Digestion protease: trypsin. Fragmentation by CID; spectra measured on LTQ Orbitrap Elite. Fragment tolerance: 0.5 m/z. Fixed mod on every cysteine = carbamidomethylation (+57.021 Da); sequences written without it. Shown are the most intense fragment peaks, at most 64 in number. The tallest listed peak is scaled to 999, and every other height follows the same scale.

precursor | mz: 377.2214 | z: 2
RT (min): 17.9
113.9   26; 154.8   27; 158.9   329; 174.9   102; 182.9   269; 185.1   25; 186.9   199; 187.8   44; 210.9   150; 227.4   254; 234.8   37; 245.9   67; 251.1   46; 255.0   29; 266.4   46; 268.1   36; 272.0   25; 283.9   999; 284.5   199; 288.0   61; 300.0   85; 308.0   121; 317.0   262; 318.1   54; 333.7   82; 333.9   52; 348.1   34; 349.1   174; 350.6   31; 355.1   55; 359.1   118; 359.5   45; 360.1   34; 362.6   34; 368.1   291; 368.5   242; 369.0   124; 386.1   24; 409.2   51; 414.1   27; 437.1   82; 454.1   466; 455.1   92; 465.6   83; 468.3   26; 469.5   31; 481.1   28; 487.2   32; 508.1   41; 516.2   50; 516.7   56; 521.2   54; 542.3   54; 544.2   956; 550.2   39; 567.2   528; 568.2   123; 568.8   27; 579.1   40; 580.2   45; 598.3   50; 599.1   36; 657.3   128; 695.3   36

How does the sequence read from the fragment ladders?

Precursor record: m/z 377.2214 | charge 2+ | neutral mass 752.428 Da.

y series | from C-terminus | start H2O + H+ (19.018):
y1 174.9: +155.9 = R
y2 245.9: +71.0 = A
y3 317.0: +71.1 = A
y4 454.1: +137.1 = H
y5 567.2: +113.1 = L/I
How far from the last y ion to MH+? 186.2 = a gap (could be W, or A + D, or E + G, or S + V, in either order)

b ladder, starting at 1.007 for a proton, read from the N-terminus:
b(n) 186.9: +185.9 = a gap (could be W, or A + D, or E + G, or S + V, in either order)
b(n) 437.1: +250.2 = a gap (could be H + L/I, or S + Y, in either order)
b(n) 508.1: +71.0 = A
b(n) 579.1: +71.0 = A
Remaining mass between the last b ion and MH+ - H2O: 156.3 = R

These singly charged ions give only part of the sequence: [gap 185.9]LHAAR. Mass does not tell L from I, so L stands for either.

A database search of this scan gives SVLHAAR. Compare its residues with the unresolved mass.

Gap 185.9 -> SV (186.100)
Peptide mass: 752.429 Da (calculated).

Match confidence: 99%
Peak labels:
* 158.9 = a2+
* 174.9 = y1+
* 186.9 = b2+
* 227.4 = y4++
* 245.9 = y2+
* 272.0 = a3+
* 283.9 = y5++
* 300.0 = b3+ or y3-NH3+
* 317.0 = y3+
* 333.7 = y6++
* 368.1 = precursor-H2O++
* 437.1 = b4+
* 454.1 = y4+
* 455.1 = y4+ iso1
* 508.1 = b5+
* 550.2 = y5-NH3+
* 567.2 = y5+
* 568.2 = y5+ iso1
* 579.1 = b6+